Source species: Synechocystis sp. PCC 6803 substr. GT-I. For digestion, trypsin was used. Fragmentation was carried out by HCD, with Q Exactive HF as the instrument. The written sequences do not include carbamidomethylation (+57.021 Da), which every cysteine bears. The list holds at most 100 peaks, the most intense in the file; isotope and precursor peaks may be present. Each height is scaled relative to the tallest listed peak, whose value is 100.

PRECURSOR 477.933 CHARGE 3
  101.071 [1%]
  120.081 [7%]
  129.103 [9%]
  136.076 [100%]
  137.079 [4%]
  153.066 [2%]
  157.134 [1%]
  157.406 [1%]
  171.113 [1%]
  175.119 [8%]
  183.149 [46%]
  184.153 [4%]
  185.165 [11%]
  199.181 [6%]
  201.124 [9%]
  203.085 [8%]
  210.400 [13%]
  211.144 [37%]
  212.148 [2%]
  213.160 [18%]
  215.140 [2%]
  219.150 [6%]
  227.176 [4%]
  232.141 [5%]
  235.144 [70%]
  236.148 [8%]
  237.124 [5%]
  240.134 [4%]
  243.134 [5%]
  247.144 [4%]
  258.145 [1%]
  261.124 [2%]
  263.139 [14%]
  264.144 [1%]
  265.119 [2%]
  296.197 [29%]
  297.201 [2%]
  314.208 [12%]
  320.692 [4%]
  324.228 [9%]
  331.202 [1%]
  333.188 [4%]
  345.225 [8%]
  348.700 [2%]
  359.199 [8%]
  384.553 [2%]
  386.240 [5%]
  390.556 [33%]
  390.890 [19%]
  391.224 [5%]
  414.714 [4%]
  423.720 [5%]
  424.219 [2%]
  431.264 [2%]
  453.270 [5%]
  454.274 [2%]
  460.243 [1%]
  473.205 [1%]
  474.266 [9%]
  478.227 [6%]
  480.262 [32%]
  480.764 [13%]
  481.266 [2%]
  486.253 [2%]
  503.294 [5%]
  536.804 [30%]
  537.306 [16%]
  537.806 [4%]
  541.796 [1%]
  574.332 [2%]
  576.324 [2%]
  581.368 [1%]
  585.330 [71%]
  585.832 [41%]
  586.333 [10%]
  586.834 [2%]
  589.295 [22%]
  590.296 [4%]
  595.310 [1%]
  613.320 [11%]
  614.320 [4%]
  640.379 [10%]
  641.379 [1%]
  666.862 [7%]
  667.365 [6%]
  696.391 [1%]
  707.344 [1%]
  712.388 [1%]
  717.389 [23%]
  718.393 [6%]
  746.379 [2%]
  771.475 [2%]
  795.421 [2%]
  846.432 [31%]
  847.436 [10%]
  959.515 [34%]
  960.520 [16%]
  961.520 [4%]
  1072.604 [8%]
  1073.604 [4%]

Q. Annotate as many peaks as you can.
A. 136.076 -> immonium Y | 585.330 -> y10++ | 235.144 -> a2+ | 183.149 -> int PL-CO | 585.832 -> y10++ isotope | 211.144 -> int PL | 959.515 -> y8+ | 390.556 -> y10+++ | 480.262 -> y8++ | 846.432 -> y7+ | 536.804 -> y9++ | 717.389 -> y6+ | 589.295 -> y5+ | 390.890 -> y10+++ isotope | 537.306 -> y9++ isotope | 960.520 -> y8+ isotope | 263.139 -> b2+ | 480.764 -> y8++ isotope | 847.436 -> y7+ isotope | 586.333 -> y10++ 2nd isotope | 324.228 -> int PLL | 474.266 -> y4+ | 359.199 -> y6++ | 1072.604 -> y9+ | 236.148 -> a2+ isotope | 175.119 -> y1+ | 345.225 -> y3+ | 666.862 -> y11++ | 718.393 -> y6+ isotope | 199.181 -> int LL-CO | 667.365 -> y11++ isotope | 232.141 -> y2+ | 391.224 -> y10+++ 2nd isotope | 243.134 -> int LE | 423.720 -> y7++ | 453.270 -> int PLLE | 414.714 -> y7-H2O++ | 1073.604 -> y9+ isotope | 227.176 -> int LL | 184.153 -> int PL-CO isotope | 240.134 -> int EK-H2O | 961.520 -> y8+ 2nd isotope | 590.296 -> y5+ isotope | 537.806 -> y9++ 2nd isotope | 137.079 -> immonium Y isotope | 215.140 -> int LE-CO | 212.148 -> int PL isotope | 576.324 -> y10-H2O++ | 454.274 -> int PLLE isotope | 486.253 -> int LEKD | 261.124 -> int YP | 481.266 -> y8++ 2nd isotope | 586.834 -> y10++ 3rd isotope | 424.219 -> y7++ isotope | 581.368 -> int PLLEK | 696.391 -> int PLLEKD | 264.144 -> b2+ isotope | 171.113 -> int LG | 258.145 -> int EK

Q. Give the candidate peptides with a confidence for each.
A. VYPLLEKDELGR
Reliability: 99%